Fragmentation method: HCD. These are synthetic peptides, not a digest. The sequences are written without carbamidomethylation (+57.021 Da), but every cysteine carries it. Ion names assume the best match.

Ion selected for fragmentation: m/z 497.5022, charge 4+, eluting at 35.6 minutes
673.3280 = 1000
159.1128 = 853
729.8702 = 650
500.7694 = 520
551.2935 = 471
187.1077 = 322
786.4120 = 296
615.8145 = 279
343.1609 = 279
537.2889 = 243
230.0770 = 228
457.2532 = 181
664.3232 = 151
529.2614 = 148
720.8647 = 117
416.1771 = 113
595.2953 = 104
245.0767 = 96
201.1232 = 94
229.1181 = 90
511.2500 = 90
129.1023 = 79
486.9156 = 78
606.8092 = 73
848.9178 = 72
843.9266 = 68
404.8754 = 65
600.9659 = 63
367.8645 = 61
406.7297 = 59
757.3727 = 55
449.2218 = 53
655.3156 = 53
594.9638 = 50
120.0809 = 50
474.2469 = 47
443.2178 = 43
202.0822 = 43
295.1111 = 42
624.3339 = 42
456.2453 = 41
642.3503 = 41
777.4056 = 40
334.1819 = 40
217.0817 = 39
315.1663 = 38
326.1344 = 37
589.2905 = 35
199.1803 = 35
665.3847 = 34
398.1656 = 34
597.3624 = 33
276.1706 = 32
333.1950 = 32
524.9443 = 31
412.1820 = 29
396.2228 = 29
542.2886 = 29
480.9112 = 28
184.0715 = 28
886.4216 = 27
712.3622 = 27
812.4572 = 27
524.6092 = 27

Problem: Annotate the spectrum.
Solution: 537.2889 = y5, 665.3847 = y6, 333.1950 = y6 2+, 812.4572 = y7, 406.7297 = y7 2+, 457.2532 = y8 2+, 500.7694 = y9 2+, 334.1819 = y9 3+, 551.2935 = y10 2+, 367.8645 = y10 3+, 615.8145 = y11 2+, 673.3280 = y12 2+, 449.2218 = y12 3+, 729.8702 = y13 2+, 486.9156 = y13 3+, 786.4120 = y14 2+, 524.6092 = y14 3+, 843.9266 = y15 2+, 600.9659 = y16 3+, 187.1077 = b2, 416.1771 = b4, 529.2614 = b5, 642.3503 = b6, 757.3727 = b7, 886.4216 = b8, 542.2886 = y10-H2O 2+, 606.8092 = y11-H2O 2+, 664.3232 = y12-H2O 2+, 720.8647 = y13-H2O 2+, 777.4056 = y14-H2O 2+, 398.1656 = b4-H2O, 511.2500 = b5-H2O, 624.3339 = b6-H2O, 159.1128 = a2, 201.1232 = internal DL-CO, 202.0822 = internal ND-CO, 217.0817 = internal DE-CO, 229.1181 = internal DL, 230.0770 = internal ND, 245.0767 = internal DE, 276.1706 = internal FK, 343.1609 = internal NDL, 456.2453 = internal NDLL, 120.0809 = F immonium, 524.9443 = y14 3+ iso1

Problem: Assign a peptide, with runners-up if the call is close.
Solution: SVNDLLDETSTFKPGHAR
Probability correct: 99%

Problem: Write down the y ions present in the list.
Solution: y5, y6, y7, y8, y9, y10, y11, y12, y13, y14, y15 and y16.